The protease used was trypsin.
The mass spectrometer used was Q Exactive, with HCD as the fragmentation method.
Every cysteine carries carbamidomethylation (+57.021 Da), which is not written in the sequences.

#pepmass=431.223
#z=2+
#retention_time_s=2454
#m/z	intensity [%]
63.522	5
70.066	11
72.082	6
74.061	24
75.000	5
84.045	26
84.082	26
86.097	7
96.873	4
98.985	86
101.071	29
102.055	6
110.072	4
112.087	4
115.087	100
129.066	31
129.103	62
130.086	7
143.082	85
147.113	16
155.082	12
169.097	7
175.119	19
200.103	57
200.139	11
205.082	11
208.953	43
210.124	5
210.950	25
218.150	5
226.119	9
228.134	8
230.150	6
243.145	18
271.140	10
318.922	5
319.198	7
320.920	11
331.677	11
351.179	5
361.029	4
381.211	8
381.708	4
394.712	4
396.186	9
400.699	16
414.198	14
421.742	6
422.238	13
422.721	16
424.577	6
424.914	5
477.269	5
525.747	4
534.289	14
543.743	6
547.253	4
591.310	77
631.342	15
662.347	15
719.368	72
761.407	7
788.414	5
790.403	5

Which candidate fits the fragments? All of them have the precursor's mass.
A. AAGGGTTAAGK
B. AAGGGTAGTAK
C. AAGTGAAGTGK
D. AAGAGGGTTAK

Answer: D
b and y ion matches: 7 for A, 9 for B, 7 for C and 13 for D.

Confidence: fairly confident, 90%
Interpreted peaks: 74.061 [imm(T)] | 84.082 [imm(K-NH3)] | 101.071 [int(AG-CO)] | 115.087 [a2] | 129.066 [int(AG)] | 129.103 [y1-H2O] | 130.086 [y1-NH3] | 143.082 [b2] | 147.113 [y1] | 200.103 [b3] | 200.139 [y2-H2O] | 218.150 [y2] | 243.145 [a4] | 271.140 [b4] | 319.198 [y3] | 331.677 [y8^2] | 351.179 [y9-H2O^2] | 477.269 [y5] | 534.289 [y6] | 591.310 [y7] | 662.347 [y8] | 719.368 [y9] | 790.403 [y10]